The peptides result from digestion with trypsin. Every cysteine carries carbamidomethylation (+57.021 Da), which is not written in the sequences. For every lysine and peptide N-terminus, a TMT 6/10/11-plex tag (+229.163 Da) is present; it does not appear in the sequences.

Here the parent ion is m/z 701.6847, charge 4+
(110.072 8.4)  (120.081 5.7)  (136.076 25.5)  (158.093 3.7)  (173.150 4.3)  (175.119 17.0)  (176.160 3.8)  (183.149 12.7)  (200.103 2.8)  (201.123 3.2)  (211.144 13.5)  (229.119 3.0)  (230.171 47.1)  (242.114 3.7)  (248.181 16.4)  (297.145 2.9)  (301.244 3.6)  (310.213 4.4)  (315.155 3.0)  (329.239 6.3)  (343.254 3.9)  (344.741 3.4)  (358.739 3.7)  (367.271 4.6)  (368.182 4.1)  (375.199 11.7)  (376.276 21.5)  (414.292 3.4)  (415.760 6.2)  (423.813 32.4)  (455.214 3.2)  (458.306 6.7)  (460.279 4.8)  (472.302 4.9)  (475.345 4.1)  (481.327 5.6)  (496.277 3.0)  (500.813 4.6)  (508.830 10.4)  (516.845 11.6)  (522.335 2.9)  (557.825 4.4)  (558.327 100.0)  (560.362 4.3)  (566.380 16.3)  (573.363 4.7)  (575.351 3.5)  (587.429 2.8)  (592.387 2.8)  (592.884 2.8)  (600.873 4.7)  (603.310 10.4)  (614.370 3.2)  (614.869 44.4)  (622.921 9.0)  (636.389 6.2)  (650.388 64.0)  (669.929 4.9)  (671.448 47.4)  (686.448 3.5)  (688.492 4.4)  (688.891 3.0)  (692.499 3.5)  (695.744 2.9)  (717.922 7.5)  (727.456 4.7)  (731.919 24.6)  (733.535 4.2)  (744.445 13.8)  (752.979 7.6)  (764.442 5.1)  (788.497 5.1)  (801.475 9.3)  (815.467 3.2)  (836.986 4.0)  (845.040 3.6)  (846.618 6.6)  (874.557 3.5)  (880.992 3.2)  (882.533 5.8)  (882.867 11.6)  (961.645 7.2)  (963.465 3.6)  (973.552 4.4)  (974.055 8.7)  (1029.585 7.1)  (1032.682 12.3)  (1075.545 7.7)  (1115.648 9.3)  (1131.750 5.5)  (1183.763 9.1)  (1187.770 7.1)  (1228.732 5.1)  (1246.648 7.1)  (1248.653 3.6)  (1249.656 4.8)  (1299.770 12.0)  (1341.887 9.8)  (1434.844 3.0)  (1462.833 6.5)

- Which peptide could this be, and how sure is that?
  KEGGLGDLAYPLVADLKK (0.99)

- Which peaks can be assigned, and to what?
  {"558.327": "b7++", "650.388": "b9++", "671.448": "y8++", "230.171": "cleaved tag", "614.869": "b8++", "423.813": "y3++", "136.076": "imm(Y)", "731.919": "b10++", "376.276": "y1", "566.380": "y6++", "211.144": "int(PL)", "183.149": "int(PL-CO)", "1032.682": "y5", "1299.770": "b9", "516.845": "y5++", "1341.887": "y8", "1115.648": "b7", "622.921": "y7++", "752.979": "y9++", "961.645": "y4", "846.618": "y3", "1462.833": "b10", "415.760": "b4++", "481.327": "y4++", "1131.750": "y6", "1228.732": "b8", "788.497": "y10++", "472.302": "b5++", "500.813": "b6++", "367.271": "y2++", "310.213": "int(PLV)", "733.535": "y2", "836.986": "b12++", "358.739": "b2++", "845.040": "y11++", "201.123": "int(DL-CO)", "496.277": "int(PLVAD)", "229.119": "int(DL)", "1434.844": "a10", "587.429": "b1"}
Looks chimeric with: VMIIDLDAER, charge 2, m/z 702.39; its peaks: y1 175.119, y3 375.199, b2 460.279, b3 573.363, y5 603.310, b4 686.448, b5 801.475, b7 1029.585, y9 1075.545